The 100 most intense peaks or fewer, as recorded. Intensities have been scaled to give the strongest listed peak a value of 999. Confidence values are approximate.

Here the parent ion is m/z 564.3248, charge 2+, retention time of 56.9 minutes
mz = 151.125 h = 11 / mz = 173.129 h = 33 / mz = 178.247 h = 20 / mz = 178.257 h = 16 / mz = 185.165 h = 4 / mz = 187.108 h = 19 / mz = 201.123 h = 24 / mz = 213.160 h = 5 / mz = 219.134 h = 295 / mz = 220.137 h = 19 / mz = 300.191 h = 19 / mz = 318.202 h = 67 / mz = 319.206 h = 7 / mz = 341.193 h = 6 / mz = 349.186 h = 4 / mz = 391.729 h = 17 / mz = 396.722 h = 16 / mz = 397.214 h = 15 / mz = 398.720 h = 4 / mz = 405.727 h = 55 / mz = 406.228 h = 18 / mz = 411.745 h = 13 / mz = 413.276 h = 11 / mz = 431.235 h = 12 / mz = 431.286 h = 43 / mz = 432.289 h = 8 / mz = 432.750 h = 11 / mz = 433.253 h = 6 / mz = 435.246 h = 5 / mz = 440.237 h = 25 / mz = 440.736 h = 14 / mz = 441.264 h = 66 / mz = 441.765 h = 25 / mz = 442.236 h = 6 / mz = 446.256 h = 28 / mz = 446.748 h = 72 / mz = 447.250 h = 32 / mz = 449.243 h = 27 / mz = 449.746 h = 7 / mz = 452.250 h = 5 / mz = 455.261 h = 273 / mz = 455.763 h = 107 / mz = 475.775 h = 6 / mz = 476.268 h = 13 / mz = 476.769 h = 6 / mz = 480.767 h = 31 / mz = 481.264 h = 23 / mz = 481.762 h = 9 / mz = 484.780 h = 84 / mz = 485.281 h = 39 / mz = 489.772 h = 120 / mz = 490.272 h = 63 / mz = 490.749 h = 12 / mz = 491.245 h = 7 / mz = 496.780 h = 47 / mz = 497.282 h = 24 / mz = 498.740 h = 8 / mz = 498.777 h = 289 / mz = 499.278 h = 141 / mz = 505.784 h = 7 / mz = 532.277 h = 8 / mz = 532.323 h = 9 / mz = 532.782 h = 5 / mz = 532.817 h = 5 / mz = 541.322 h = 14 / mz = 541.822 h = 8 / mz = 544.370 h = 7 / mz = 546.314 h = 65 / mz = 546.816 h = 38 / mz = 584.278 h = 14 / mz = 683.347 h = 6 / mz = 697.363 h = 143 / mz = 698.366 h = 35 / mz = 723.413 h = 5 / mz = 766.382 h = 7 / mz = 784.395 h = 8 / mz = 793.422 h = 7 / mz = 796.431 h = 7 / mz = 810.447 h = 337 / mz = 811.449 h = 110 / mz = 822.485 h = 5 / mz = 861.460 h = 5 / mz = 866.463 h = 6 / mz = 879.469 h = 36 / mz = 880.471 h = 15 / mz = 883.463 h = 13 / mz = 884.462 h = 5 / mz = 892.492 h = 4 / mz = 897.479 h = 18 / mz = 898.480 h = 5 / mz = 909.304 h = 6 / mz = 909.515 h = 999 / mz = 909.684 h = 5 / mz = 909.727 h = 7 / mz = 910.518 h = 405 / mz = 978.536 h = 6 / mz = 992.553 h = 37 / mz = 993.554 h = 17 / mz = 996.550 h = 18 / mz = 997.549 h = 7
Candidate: SPRENILVSL - 99%
Mods: none
Chemical formula: C49H86N14O16
Matched intensity: 79%
Bond coverage: 6 of 9
Species: Homo sapiens
Measured neutral mass: 1126.635 Da
Order taken from the database: S1-R3, E4-N5
Peak assignments: 909.515 is b8, 910.518 is b8 iso1, 810.447 is b7, 219.134 is y2, 498.777 is b9^2, 455.261 is b8^2, 697.363 is b6, 499.278 is b9^2 iso1, 489.772 is b9-H2O^2, 811.449 is b7 iso1, 455.763 is b8^2 iso1, 446.748 is b8-NH3^2, 318.202 is y3, 490.272 is b9-H2O^2 iso1, 405.727 is b7^2, 431.286 is y4, 698.366 is b6 iso1, 447.250 is b8-NH3^2 iso1, 446.256 is b8-H2O^2, 201.123 is y2-H2O, 300.191 is y3-H2O, 187.108 is int VS, 220.137 is y2 iso1, 406.228 is b7^2 iso1, 996.550 is b9, 396.722 is b7-H2O^2, 397.214 is b7-NH3^2, 584.278 is b5, 413.276 is y4-H2O, 432.289 is y4 iso1, 319.206 is y3 iso1, 997.549 is b9 iso1, 793.422 is b7-NH3, 544.370 is y5, 978.536 is b9-H2O, 341.193 is b3, 213.160 is int LV, 723.413 is int PRENIL, 185.165 is int LV-CO, 349.186 is b6^2, 892.492 is b8-NH3

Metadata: Source species: Homo sapiens. Recorded for this sample: strain: JY cell line. No protease was added before measurement. The fragmentation method was CID.